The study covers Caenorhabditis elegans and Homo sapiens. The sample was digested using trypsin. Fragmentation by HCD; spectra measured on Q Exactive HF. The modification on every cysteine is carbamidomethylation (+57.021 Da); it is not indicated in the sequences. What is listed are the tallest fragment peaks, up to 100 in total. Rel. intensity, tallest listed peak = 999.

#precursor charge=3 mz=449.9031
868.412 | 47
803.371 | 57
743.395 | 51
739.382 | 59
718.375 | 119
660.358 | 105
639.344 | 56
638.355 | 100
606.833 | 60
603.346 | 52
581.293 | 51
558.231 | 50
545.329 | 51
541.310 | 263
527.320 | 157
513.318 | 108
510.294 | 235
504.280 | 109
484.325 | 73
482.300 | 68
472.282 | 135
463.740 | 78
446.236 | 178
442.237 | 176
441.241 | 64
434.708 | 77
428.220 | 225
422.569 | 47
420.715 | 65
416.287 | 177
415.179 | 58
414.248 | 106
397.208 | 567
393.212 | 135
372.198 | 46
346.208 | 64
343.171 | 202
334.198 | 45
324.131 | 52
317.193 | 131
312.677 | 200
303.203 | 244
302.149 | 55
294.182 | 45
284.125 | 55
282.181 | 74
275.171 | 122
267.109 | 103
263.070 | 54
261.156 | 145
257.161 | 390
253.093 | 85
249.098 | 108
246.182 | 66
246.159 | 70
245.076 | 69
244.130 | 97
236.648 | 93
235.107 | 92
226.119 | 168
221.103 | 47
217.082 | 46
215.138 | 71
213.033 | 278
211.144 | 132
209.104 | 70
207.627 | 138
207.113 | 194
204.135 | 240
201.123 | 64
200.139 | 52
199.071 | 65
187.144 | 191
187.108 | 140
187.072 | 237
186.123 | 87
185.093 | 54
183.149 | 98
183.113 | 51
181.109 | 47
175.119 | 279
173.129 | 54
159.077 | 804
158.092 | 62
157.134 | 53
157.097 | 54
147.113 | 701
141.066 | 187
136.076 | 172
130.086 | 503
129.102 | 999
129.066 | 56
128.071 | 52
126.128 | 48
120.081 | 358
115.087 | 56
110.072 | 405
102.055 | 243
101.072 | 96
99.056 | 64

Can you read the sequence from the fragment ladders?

The neutral mass of the precursor (m/z 449.9031, 3+) is 1346.687 Da.

Start at 19.018 (water plus a proton) and follow the y series from the C-terminus:
y1 147.113: +128.095 = K
y2 246.182: +99.069 = V
y3 303.203: +57.021 = G
y4 416.287: +113.084 = L/I
y5 545.329: +129.042 = E
y6 660.358: +115.029 = D
From: last y ion; to: whole peptide (MH+); difference: 687.34 = residues left unassigned

Start at 1.007 (a proton) and follow the b series from the N-terminus:
b? 187.072: +186.065 = a gap (could be W, or A + D, or E + G, in either order)
b? 343.171: +156.099 = R
b? 442.237: +99.066 = V
b? 541.310: +99.073 = V
b? 803.371: +262.061 = a gap (could be D + M(+15.99), or M + M, in either order)

b 541.310 plus y 660.358 differs from the neutral mass plus two protons by 147.03 = M(+15.99)

The steps fix [186.065 Da]RVVM(ox)DELGVK, where a mass stands for residues that they leave open. Mass does not tell L from I, so L stands for either.

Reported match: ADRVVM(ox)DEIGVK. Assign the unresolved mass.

AD accounts for the 186.065 gap (calc. 186.064).
Peptide mass: 1346.686 Da (calculated).

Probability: 0.99
Explained peaks: 102.055 = imm E | 129.102 = y1-H2O | 130.086 = y1-NH3 | 147.113 = y1 | 159.077 = a2 | 187.072 = b2 | 246.182 = y2 | 303.203 = y3 | 343.171 = b3 | 414.248 = a4 | 416.287 = y4 | 442.237 = b4 | 513.318 = a5 | 527.320 = y5-H2O | 541.310 = b5 | 545.329 = y5 | 660.358 = y6 | 743.395 = y7-CH4SO | 803.371 = b7 | 868.412 = b8-CH4SO
Probably mixed in: DASFAHDVGTAAGK (3+, m/z 449.55): 204.135 = y2 | 275.171 = y3 | 346.208 = y4 | 504.280 = y6 | 603.346 = y7 | 718.375 = y8